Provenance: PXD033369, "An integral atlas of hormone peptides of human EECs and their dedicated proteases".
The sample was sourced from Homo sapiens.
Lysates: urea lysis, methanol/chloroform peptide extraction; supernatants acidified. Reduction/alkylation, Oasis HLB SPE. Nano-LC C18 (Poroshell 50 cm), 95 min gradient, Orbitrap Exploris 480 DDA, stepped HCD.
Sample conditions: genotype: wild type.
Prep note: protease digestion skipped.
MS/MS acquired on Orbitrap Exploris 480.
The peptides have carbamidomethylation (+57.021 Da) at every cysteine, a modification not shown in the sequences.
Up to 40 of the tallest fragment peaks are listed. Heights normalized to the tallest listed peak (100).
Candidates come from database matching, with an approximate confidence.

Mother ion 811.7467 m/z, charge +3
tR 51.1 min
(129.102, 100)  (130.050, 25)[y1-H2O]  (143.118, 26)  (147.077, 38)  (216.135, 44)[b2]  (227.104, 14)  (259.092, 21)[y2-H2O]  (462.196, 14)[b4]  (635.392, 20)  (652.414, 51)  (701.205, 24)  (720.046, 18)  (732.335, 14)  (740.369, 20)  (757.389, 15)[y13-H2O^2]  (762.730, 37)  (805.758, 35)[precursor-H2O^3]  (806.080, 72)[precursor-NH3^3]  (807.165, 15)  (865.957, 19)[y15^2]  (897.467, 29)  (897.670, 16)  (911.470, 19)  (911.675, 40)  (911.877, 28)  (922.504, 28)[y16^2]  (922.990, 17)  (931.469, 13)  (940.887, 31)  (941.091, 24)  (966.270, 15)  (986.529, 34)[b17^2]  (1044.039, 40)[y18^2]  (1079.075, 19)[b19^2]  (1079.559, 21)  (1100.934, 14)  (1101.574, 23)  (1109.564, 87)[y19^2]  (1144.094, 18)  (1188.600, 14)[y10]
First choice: SKMDQLAKELTAEKRLEGQEE, probability 0.90
Modified residues: none; Molecular formula: C101H173N29O38S; Calculated mass: 2432.2217 Da; Share of listed intensity explained: 41%; Bond coverage: 8 of 20; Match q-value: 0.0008; Neutral mass: 2432.218 Da; Residues the ladder does not order: S1-K2, A7-T11, A12-E17, G18-Q19